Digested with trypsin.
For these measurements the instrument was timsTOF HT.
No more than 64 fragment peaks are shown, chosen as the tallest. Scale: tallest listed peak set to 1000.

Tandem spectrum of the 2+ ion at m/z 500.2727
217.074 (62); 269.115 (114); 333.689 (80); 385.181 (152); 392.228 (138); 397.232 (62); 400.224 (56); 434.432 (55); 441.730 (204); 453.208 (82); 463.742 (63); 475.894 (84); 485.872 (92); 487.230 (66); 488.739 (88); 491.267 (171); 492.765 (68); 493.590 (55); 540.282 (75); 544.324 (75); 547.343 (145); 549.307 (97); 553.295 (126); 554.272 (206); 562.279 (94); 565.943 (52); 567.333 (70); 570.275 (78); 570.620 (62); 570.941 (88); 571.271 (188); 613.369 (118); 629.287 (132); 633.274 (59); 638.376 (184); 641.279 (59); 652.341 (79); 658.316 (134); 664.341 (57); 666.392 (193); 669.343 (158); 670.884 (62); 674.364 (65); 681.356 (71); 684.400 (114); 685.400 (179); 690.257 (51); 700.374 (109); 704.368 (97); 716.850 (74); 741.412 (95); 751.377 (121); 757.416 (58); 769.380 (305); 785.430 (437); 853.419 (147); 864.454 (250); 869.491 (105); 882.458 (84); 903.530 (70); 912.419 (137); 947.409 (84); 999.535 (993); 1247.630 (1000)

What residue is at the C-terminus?
V (valine).

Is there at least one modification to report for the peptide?
None.

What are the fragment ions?
- 547.343: y5
- 684.400: y6
- 453.208: b4
- 641.279: b6
- 769.380: b7
- 882.458: b8
- 441.730: b8(2+)
- 666.392: y6-H2O
- 751.377: b7-H2O
- 864.454: b8-H2O
- 491.267: prec-H2O(2+)
- 999.535: prec

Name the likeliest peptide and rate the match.
1. SEVHTSKLV (confident)

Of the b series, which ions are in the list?
b4, b6, b7 and b8.

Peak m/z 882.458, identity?
The peak at m/z 882.458 is assigned to b8, which represents the first 8 residues (SEVHTSKL), charge 1+.

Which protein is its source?
Fibrinogen alpha chain (A0A8D1JIP8), residues 491 to 499; it is shared, with other genes numbering 15.